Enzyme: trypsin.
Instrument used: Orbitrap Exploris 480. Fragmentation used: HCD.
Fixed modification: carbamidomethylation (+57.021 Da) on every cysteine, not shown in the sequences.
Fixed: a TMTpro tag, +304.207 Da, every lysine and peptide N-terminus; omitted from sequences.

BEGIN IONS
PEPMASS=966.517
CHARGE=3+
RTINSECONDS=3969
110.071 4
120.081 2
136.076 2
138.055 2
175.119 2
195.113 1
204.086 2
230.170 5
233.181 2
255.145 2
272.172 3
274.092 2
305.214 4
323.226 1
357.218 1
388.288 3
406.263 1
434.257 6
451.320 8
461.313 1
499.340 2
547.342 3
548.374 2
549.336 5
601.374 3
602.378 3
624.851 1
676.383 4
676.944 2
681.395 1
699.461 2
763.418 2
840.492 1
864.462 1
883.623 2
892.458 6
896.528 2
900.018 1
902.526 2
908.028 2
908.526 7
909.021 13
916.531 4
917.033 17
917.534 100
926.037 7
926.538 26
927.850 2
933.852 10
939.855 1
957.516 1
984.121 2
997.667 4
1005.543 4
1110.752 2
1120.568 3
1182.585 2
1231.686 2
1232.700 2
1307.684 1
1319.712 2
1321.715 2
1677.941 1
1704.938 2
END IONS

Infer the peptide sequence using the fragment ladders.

In neutral form, the 3+ precursor at m/z 966.517 has a mass of 2896.529 Da.

y ions, from the C-terminus, starting at water plus a proton (19.018):
y1 451.320: +432.302 = K(+304.21)
y2 883.623: +432.303 = K(+304.21)
y3 997.667: +114.044 = N
y4 1110.752: +113.085 = L/I
Whole peptide (MH+) minus the last y ion: 1786.78 = a stretch of undetermined residues

b series | from N-terminus | start H+ (1.007):
b1 434.257: +433.250 = E with the terminal +304.21
b2 547.342: +113.085 = L/I
b3 676.383: +129.041 = E
b4 763.418: +87.035 = S
b5 892.458: +129.040 = E
b6 1005.543: +113.085 = L/I
b7 1120.568: +115.025 = D

Between the cleavages of b 1120.568 and y 1110.752, by the precursor mass: 667.22 = a stretch of undetermined residues

Putting the steps together: ELESELD{667.22}LNKK. This is not a full sequence. Any L could be I.

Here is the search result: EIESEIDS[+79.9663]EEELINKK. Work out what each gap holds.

- S[+79.9663]EEEL: calculated 667.210, observed 667.22
Total: 2896.514 Da calculated, 2896.529 Da from the precursor.

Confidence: very strong
Peak annotations:
305.214 intact tag
406.263 a1+
434.257 b1+
451.320 y1+
499.340 y3++
547.342 b2+
676.383 b3+
676.944 y6++
763.418 b4+
840.492 y9-H3PO4++
864.462 a5+
883.623 y2+
892.458 b5+
933.852 prec-H3PO4+++
997.667 y3+
1005.543 b6+
1110.752 y4+
1120.568 b7+